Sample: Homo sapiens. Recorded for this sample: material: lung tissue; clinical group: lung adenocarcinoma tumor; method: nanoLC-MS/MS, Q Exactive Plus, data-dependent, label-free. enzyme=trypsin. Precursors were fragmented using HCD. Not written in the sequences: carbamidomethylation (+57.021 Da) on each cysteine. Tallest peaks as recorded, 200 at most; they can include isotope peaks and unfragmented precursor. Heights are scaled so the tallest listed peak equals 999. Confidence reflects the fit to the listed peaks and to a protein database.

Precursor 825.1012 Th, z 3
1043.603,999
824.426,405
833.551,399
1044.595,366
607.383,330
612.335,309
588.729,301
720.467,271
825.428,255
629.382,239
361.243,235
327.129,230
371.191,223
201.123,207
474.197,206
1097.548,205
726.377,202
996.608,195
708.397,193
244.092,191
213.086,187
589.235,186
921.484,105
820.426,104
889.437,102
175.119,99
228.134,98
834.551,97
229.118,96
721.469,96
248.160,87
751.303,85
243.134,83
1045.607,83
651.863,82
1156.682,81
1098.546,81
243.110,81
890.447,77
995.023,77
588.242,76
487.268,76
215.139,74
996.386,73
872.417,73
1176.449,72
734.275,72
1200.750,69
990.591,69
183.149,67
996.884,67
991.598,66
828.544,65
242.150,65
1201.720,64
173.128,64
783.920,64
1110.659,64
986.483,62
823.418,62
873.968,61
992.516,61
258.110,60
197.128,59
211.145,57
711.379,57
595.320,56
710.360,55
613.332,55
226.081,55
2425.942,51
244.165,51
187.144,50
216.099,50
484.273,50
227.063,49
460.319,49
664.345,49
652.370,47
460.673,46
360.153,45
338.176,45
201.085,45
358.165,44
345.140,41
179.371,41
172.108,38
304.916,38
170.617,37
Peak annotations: 215.139 a2, 243.134 b2, 248.160 y2, 360.153 int. PDF, 361.243 y3, 371.191 b3, 460.319 y4, 474.197 int. PDFN, 484.273 b4, 588.242 int. PDFNN, 607.383 y5, 720.467 y6, 721.469 y6 M+1, 726.377 b6, 751.303 int. PDFNNY, 783.920 y13-NH3(2+), 833.551 y7, 834.551 y7 M+1, 872.417 b7-NH3, 873.968 y14(2+), 889.437 b7, 890.447 b7 M+1, 986.483 b8, 995.023 y16(2+), 996.608 y8, 1110.659 y9
Proposed peptide: LEQLNQYPDFNNYLIFVLTK with an M+1 precursor, probability 0.90
Modified residues: none; Chemical formula: C117H174N26O33; Calculated mass: 2471.2737 Da; Matched intensity: 31%; Protein match: Transportin-1 (TNPO1, Q92973); Protein positions: 45-64; Taxon: Homo sapiens; Neutral mass: 2472.282 Da (M+1 peak); Order taken from the database: L1-E2, N5-Q6, D9-N11, T19-K20